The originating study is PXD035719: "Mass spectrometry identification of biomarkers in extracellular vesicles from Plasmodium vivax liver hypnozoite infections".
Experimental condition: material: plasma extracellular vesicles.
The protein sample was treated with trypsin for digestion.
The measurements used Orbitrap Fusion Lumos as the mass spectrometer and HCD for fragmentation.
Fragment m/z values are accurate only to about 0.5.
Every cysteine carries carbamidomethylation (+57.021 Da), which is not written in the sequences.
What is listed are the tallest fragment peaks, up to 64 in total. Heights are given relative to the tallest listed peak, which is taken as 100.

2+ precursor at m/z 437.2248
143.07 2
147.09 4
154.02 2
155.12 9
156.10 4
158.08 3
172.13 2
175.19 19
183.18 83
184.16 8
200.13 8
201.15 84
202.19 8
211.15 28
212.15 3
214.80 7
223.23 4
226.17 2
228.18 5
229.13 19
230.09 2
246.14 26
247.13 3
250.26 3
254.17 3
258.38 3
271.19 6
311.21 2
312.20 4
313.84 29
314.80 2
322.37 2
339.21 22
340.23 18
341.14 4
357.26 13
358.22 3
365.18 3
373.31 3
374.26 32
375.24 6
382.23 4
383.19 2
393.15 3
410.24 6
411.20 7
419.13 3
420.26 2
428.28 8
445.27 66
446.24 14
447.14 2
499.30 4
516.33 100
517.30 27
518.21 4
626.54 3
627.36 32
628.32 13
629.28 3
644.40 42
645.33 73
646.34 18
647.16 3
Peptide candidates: {"EVQAAQ(+0.98)AR": "50%", "EVQ(+0.98)AAQAR": "45%"}
The doubt is over which residue is modified.
Precursor neutral mass: 872.435 Da
Ion assignments, assuming the first:
y1	175.19
y2	246.14
y3	375.24
y4	446.24
y5	517.30
y6	645.33
b2	229.13
b5	499.30
y1-NH3	158.08
y2-H2O	228.18
b2-H2O	211.15
b3-H2O	339.21
b4-H2O	410.24
b4-NH3	411.20
a2	201.15
b3 or y3-H2O	357.26
y4 M+1	447.14
y5 M+1	518.21
y6 M+1	646.34